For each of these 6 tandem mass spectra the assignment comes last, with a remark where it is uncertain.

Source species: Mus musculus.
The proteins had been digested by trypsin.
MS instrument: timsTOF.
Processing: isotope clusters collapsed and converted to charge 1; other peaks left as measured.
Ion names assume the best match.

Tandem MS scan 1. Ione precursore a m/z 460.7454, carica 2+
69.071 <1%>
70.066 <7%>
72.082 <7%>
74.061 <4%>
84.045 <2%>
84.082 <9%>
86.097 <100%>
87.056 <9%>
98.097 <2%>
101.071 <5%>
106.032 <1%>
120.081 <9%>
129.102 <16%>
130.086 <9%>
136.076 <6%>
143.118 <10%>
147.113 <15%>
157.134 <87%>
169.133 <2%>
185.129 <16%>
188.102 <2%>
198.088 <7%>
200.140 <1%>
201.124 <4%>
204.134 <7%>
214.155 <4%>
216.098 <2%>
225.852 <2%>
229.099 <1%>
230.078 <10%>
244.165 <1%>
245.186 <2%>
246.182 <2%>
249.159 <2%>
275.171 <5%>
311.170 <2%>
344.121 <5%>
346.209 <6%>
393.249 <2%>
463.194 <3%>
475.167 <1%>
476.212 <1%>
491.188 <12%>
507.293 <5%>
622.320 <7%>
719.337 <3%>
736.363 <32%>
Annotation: 147.113 [y1] | 246.182 [y2] | 393.249 [y3] | 507.293 [y4] | 622.320 [y5] | 736.363 [y6] | 185.129 [b2] | 129.102 [y1-H2O] | 130.086 [y1-NH3] | 719.337 [y6-NH3] | 157.134 [a2] | 230.078 [internal-ND] | 344.121 [internal-NDN] | 476.212 [internal-DNFV] | 491.188 [internal-NDNF] | 72.082 [imm V] | 84.082 [imm K-NH3] | 86.097 [imm L/I] | 87.056 [imm N] | 120.081 [imm F]
Proposed sequence: ALNDNFVK (near certain, 99%)

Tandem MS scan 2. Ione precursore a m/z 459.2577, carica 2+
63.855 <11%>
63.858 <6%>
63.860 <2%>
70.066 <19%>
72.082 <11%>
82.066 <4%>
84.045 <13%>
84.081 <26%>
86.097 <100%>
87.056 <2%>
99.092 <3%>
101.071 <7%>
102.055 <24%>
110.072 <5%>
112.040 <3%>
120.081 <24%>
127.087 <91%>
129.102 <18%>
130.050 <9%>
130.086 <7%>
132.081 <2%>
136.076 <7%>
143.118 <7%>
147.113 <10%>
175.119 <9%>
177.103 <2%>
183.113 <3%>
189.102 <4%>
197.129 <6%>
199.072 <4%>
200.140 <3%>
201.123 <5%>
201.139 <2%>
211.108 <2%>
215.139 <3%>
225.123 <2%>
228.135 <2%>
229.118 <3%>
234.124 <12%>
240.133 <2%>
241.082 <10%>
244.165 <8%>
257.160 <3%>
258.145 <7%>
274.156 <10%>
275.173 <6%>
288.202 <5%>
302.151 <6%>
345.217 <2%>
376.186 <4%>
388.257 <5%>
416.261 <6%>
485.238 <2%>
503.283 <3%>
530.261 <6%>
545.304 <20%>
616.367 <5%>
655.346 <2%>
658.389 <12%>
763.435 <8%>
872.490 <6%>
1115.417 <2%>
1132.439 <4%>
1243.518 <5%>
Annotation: 147.113 [y1] | 275.173 [y2] | 388.257 [y3] | 503.283 [y4] | 616.367 [y5] | 763.435 [y6] | 302.151 [b2] | 530.261 [b4] | 129.102 [y1-H2O] | 130.086 [y1-NH3] | 257.160 [y2-H2O] | 258.145 [y2-NH3] | 127.087 [a1] | 274.156 [a2] | 201.123 [internal-LD-CO] | 229.118 [internal-LD] | 376.186 [internal-FLD] | 70.066 [imm P] | 84.045 [imm Q-NH3] | 84.081 [imm K-NH3] | 86.097 [imm L/I] | 101.071 [imm Q] | 120.081 [imm F]
Proposed sequence: (cam)-PFLDIQK (likely, 75%)

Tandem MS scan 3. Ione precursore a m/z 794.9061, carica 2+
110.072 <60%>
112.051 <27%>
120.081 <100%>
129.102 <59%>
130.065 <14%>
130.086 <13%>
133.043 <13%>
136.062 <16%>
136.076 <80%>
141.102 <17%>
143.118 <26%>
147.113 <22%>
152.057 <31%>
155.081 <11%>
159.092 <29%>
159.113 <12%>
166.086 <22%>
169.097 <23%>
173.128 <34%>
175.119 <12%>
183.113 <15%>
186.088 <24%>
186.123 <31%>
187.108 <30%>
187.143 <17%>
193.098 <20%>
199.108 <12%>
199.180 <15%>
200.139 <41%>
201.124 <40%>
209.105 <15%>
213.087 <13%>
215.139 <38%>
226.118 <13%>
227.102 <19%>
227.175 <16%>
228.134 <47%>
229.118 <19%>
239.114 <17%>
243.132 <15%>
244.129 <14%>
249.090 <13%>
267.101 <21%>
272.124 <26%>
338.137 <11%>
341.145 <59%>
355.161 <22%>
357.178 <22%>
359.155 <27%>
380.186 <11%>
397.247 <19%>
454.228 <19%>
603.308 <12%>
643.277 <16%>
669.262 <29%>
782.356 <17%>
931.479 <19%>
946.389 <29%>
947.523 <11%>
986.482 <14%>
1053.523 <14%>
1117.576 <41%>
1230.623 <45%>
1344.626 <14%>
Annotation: 931.479 [y8] | 1117.576 [y10] | 272.124 [b3] | 359.155 [b4] | 1344.626 [b13] | 227.175 [y2-H2O] | 341.145 [b4-H2O] | 454.228 [b5-H2O] | 244.129 [a3]
Proposed sequence: GDVSISVEEGKENLL (likely, 80%)

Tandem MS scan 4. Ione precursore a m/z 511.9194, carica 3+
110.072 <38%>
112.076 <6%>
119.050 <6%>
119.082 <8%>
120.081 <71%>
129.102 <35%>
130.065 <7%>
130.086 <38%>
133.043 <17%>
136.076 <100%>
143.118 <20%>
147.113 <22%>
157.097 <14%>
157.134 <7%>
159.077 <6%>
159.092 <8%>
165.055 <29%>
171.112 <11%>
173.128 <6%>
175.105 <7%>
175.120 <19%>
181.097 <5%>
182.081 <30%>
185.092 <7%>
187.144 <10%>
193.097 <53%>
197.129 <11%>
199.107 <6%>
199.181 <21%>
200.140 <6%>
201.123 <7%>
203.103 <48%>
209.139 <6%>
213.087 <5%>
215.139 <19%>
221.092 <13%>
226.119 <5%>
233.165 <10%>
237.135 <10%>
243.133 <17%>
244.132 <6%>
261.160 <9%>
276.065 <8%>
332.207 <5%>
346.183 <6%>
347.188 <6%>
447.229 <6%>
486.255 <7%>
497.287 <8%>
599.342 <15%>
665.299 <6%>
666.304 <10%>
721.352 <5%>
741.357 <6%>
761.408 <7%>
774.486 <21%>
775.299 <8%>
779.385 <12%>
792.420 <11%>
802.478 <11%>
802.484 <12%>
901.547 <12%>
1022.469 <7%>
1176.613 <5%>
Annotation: 147.113 [y1] | 721.352 [y6] | 237.135 [b2] | 497.287 [b4] | 741.357 [b6] | 129.102 [y1-H2O] | 130.086 [y1-NH3] | 332.207 [b3-H2O] | 209.139 [a2] | 110.072 [imm H] | 120.081 [imm F] | 133.043 [imm C(cam)]
Proposed sequence: HVLFEDAC(cam)TLAEK with an M+1 precursor (very likely, 85%)

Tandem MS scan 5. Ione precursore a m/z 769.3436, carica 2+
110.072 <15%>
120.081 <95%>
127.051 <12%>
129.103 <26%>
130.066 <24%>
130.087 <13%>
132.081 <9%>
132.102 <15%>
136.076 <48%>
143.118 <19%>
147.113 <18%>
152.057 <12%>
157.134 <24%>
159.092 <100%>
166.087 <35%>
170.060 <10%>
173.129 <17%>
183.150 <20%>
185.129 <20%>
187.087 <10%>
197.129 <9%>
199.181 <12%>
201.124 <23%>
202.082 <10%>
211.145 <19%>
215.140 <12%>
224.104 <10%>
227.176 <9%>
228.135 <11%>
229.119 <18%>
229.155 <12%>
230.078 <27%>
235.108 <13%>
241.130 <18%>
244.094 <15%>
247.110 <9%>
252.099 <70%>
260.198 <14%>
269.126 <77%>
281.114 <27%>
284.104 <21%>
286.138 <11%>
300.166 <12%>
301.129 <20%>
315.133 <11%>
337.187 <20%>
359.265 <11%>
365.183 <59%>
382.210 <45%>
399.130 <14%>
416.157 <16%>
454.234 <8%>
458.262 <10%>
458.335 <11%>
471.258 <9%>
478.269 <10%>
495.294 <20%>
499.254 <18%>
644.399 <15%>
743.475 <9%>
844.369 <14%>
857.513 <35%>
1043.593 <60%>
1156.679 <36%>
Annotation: 166.087 [y1] | 281.114 [y2] | 185.129 [b2] | 499.254 [b5] | 844.369 [b8] | 157.134 [a2] | 471.258 [a5] | 315.133 [internal-DQA] | 416.157 [internal-WND] | 120.081 [imm F] | 159.092 [imm W]
Proposed sequence: ALDQASEEIWNDF (likely, 65%)

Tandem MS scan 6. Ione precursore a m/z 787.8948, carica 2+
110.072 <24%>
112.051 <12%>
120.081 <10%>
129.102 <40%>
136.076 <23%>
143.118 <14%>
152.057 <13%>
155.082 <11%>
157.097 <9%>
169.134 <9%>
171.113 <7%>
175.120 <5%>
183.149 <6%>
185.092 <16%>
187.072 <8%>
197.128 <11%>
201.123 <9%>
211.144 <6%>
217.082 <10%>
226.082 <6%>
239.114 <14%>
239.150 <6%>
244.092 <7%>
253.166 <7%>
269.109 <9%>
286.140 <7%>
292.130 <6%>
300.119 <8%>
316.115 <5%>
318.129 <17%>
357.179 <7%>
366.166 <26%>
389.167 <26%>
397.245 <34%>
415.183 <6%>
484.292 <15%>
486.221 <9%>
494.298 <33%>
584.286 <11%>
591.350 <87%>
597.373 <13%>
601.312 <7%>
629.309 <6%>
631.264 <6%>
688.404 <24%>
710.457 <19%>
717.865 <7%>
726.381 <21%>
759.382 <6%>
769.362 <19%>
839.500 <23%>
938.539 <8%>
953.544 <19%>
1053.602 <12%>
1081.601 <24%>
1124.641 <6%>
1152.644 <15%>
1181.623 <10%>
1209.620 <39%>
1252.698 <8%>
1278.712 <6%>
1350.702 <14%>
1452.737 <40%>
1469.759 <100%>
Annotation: 269.109 [y2] | 366.166 [y3] | 1209.620 [b11] | 239.150 [b2-NH3] | 1181.623 [a11] | 136.076 [imm Y]
Proposed sequence: VRPEIINESGNPSY (long shot, 25%)